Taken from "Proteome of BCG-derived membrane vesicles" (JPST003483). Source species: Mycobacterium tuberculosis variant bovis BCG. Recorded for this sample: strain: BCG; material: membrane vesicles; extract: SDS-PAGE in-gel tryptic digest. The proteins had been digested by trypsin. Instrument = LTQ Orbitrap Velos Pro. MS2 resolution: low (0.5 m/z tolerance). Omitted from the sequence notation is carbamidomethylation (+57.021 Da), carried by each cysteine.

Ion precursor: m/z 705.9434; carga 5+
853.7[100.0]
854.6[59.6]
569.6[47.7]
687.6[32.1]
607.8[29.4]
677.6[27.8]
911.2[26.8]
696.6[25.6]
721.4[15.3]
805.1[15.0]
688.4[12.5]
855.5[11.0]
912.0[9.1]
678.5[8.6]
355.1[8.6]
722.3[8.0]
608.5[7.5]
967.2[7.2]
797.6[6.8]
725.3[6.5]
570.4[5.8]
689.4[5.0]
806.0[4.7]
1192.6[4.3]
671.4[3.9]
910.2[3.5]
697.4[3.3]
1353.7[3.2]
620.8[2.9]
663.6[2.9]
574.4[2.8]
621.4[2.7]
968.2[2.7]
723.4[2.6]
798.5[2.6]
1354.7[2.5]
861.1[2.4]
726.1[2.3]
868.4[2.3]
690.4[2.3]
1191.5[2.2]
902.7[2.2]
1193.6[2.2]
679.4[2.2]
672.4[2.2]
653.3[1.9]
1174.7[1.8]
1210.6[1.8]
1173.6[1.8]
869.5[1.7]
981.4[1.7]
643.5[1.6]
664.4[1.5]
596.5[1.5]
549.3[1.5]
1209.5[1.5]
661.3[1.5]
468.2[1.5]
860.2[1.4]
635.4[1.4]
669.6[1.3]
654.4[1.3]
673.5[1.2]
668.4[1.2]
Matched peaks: {"569.6": "y15³⁺", "607.8": "b16³⁺", "620.8": "b11²⁺", "677.6": "b12²⁺", "805.1": "y14²⁺", "853.7": "y15²⁺", "910.2": "y16²⁺", "911.2": "b16²⁺", "967.2": "y17²⁺", "1353.7": "b12", "1354.7": "b12+i"}
Peptide matches:
1. SHCIAEVEKDAIPE[+14.0157]NLPPLTADFAEDKDVCK (long shot, 35%)
Neutral mass: 3524.681 Da